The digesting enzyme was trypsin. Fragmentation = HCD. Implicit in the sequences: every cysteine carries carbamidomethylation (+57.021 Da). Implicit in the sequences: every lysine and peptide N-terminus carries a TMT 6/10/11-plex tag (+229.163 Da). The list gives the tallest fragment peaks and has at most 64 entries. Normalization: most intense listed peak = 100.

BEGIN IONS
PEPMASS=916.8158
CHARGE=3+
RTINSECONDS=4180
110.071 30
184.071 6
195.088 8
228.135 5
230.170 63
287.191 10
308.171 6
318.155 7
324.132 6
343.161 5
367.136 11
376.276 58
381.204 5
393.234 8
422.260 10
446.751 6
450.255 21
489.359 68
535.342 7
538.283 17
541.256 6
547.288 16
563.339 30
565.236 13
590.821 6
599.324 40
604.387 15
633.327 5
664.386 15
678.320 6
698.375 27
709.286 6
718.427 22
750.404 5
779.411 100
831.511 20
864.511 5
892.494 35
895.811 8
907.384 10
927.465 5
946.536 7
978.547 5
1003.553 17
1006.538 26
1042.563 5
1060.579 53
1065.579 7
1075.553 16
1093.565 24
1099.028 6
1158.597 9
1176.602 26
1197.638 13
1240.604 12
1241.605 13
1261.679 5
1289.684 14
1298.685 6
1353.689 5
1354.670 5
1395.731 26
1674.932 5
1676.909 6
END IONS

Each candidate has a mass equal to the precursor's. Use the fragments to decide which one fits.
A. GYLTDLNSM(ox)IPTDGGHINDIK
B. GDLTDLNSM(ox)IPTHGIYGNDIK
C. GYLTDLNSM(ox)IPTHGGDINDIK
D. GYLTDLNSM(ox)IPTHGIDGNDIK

Option: C; peptide: GYLTDLNSM(ox)IPTHGGDINDIK.

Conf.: near certain, 99%
Labelled peaks:
- 376.276: y1
- 489.359: y2
- 604.387: y3
- 718.427: y4
- 831.511: y5
- 946.536: y6
- 1003.553: y7
- 1060.579: y8
- 1197.638: y9
- 599.324: y9^2
- 1298.685: y10
- 1395.731: y11
- 698.375: y11^2
- 287.191: b1
- 450.255: b2
- 563.339: b3
- 664.386: b4
- 779.411: b5
- 892.494: b6
- 1006.538: b7
- 1093.565: b8
- 1240.604: b9
- 1353.689: b10
- 1042.563: y8-H2O
- 1075.553: b8-H2O
- 1176.602: b9-CH4SO
- 1289.684: b10-CH4SO
- 422.260: a2
- 535.342: a3
- 978.547: a7
- 1065.579: a8
- 195.088: int(HG)
- 228.135: int(LN)
- 343.161: int(DLN)
- 367.136: int(HGGD)
- 565.236: int(PTHGGD)
- 110.071: imm H
- 230.170: whole tag
- 1241.605: b9+i